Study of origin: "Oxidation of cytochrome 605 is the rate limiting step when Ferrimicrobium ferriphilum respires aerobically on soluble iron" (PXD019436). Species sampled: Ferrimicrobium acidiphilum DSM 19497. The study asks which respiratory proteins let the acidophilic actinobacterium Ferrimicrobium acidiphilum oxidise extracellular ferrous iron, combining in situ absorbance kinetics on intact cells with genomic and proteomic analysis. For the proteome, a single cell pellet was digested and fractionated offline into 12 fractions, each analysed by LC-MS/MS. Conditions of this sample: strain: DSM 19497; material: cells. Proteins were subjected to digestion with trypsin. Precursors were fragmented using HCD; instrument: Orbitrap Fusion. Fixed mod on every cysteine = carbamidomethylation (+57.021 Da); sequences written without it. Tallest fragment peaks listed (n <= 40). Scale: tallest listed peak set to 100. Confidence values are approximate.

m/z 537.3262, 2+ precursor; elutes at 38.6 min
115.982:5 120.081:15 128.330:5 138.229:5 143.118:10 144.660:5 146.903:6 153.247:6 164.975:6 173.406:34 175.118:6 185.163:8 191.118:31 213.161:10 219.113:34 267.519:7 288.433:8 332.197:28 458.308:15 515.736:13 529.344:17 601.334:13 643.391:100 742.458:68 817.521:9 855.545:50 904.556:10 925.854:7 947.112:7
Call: AFLVNALAVR (99%)
Mods: none; Molecular formula: C50H84N14O12; Backbone bonds with an ion: 6 of 9; From protein: dTDP-4-dehydrorhamnose reductase (rfbD, A0A0D8FYH8); Taxon: Ferrimicrobium acidiphilum; Measured neutral mass: 1072.638 Da
Peak identities: y1 (175.118) | y4 (458.308) | y5 (529.344) | y6 (643.391) | y7 (742.458) | y8 (855.545) | b2 (219.113) | b3 (332.197) | a2 (191.118) | int. LV-CO (185.163) | int. LV (213.161) | imm F (120.081)